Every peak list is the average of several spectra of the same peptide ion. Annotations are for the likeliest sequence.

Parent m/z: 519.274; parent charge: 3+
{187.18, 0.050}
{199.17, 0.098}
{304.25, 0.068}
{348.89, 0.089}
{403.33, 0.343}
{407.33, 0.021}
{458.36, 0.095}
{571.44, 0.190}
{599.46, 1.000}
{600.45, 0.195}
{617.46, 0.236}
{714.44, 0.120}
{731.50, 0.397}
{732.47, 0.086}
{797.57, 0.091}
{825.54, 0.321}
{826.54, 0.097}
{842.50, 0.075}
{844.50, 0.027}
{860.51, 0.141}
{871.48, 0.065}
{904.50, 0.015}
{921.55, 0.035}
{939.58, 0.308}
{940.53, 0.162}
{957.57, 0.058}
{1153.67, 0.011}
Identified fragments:
599.46	b5
731.50	y6
403.33	y3
825.54	b7
939.58	b8
617.46	y5
571.44	a5
940.53	b8 iso1
860.51	y7
714.44	y6-NH3
826.54	b7 iso1
458.36	a4
797.57	a7
348.89	b6++
732.47	y6 iso1
842.50	y7-H2O
304.25	y2
957.57	y8
921.55	b8-H2O
1153.67	b10
Matches: {"TRVELPENVDVER": "very high, 99%"}
Monoisotopic mass: 1554.8002 Da | Share of listed intensity explained: 89% | Backbone bonds with an ion: 6 of 12 | Residues the ladder does not order: T1-L5, V9-D10, E12-R13

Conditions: In terms of species, the sample is from Zea mays. Precursor fragmentation: HCD. MS2 resolution: low (0.5 m/z tolerance).